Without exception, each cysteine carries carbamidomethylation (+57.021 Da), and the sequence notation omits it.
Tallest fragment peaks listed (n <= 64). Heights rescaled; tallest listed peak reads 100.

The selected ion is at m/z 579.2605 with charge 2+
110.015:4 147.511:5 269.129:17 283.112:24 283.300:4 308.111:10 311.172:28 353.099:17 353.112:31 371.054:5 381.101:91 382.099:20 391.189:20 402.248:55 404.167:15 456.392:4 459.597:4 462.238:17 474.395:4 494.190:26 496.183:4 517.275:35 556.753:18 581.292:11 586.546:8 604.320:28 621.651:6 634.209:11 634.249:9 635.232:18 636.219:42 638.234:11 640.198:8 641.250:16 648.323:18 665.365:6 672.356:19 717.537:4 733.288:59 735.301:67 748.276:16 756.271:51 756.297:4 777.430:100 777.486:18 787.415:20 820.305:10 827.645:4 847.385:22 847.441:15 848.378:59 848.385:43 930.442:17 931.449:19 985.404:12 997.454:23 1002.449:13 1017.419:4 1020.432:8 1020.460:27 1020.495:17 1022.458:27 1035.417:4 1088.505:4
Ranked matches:
- HY[Phospho]LFDVQR, probability 99%
PTMs: phosphorylation on Y2
Molecular formula: C50H73N14O16P
Precursor error: -0.2 ppm
Share of listed intensity explained: 27%
Organism: Homo sapiens
Stretches of unproven order: L3-F4, V6-R8
Fragment assignments: 353.099: a2; 381.101: b2; 402.248: y3; 517.275: y4; 641.250: b4; 777.430: y6; 1002.449: y7-H2O; 1020.460: y7

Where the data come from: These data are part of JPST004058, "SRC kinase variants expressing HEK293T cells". Taxonomy: Homo sapiens. Proteolysis: trypsin.